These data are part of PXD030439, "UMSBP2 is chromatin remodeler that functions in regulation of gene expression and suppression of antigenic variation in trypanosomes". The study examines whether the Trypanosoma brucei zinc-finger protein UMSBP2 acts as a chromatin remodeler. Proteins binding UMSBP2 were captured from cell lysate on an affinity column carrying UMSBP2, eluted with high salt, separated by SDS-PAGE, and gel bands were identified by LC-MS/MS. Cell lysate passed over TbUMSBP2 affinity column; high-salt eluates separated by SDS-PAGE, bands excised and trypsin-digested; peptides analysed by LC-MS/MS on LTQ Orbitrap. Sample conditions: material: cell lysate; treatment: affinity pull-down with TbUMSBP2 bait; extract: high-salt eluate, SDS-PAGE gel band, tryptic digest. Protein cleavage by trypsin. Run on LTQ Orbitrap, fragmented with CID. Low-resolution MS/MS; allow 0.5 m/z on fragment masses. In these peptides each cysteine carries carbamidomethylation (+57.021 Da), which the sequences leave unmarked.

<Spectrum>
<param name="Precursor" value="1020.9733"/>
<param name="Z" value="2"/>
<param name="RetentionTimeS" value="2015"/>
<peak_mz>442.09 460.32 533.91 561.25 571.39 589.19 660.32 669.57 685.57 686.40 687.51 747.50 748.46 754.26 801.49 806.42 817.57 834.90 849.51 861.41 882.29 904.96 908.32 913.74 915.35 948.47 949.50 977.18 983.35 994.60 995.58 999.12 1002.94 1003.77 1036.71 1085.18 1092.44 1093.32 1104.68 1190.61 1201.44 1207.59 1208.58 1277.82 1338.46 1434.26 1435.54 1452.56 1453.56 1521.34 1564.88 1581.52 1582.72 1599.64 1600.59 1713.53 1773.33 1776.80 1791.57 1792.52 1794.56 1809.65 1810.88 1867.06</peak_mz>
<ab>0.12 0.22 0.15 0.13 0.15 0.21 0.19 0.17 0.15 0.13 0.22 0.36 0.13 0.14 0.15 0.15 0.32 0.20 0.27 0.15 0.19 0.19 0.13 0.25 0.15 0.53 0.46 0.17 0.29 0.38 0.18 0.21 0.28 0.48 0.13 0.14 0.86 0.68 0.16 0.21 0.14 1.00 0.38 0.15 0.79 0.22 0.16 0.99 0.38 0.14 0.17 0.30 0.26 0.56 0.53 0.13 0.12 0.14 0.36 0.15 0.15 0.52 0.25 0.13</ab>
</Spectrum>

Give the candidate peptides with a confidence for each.
SQLLFNMDGSSNSAEDIGR 99%

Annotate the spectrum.
y12 at 1207.59, y14 at 1452.56, y11 at 1092.44, y13 at 1338.46, y11 isotope at 1093.32, y15 at 1599.64, y15 isotope at 1600.59, y9 at 948.47, b17 at 1809.65, y14 isotope at 1453.56, y12 isotope at 1208.58, y7 at 747.50, b15 or y15-H2O at 1581.52, y4 at 460.32, y5 or b5 at 589.19, y6 at 660.32, b14-NH3 or y14-NH3 at 1435.54, b5-H2O or y5-H2O at 571.39, a7 at 806.42, y8 at 861.41, a5 at 561.25, y7 isotope at 748.46, b4 at 442.09

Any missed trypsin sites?
None.

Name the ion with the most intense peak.
It is y12 at m/z 1207.59: the last 12 residues (DGSSNSAEDIGR), charge 1+.

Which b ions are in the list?
b4 and b17.